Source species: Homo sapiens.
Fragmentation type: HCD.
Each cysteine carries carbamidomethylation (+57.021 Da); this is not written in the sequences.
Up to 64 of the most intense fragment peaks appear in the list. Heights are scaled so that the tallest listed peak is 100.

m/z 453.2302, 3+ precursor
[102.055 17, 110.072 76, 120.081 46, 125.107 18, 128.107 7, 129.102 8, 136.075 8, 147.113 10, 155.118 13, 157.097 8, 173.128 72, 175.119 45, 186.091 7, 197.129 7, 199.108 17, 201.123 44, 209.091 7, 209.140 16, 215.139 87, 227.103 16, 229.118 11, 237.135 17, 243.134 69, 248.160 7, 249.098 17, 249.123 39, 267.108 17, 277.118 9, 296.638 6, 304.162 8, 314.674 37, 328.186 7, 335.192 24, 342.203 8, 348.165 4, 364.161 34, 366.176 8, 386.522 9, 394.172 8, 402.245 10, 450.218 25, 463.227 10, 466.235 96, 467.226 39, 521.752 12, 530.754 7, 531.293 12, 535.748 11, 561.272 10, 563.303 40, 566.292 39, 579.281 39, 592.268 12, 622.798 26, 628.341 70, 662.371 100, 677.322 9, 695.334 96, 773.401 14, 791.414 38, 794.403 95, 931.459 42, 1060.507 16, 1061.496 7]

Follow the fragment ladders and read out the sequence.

Charge 3+ and m/z 453.2302 put the neutral mass of the precursor at 1356.669 Da.

y ladder from the C-terminus, baseline water + proton = 19.018:
y1 175.119: +156.101 = R
y2 304.162: +129.043 = E
y3 467.226: +163.064 = Y
y4 566.292: +99.066 = V
y5 695.334: +129.042 = E
y6 794.403: +99.069 = V
y7 931.459: +137.056 = H
y8 1060.507: +129.048 = E
Remaining mass between the last y ion and MH+: 297.17 = an open gap

From these steps alone: <gap 297.17>EHVEVYER.

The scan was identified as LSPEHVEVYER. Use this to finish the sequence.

The gap of 297.17 is LSP, calculated 297.169.
Its calculated mass is 1356.667 Da, and the precursor gives 1356.669.

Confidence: 99%
What each peak is:
175.12	y1 +R
304.16	y2 +E
467.23	y3 +Y
566.29	y4 +V
695.33	y5 +E
794.40	y6 +V
931.46	y7 +H
466.24	y7++
1060.51	y8 +E
530.75	y8++
579.28	y9++ +P
386.52	y9+++
622.80	y10++ +S
201.12	b2 +LS
677.32	y5-H2O
521.75	y8-H2O++
173.13	a2
199.11	PE-CO internal
209.09	PE-H2O internal
209.14	HV-CO internal
227.10	PE internal
229.12	VE internal
237.14	HV internal
249.10	EH-H2O internal
267.11	EH internal
328.19	VEV internal
348.17	EHV-H2O internal
364.16	PEH internal
366.18	EHV internal
463.23	PEHV internal
592.27	PEHVE internal
102.06	immonium E
110.07	immonium H
136.08	immonium Y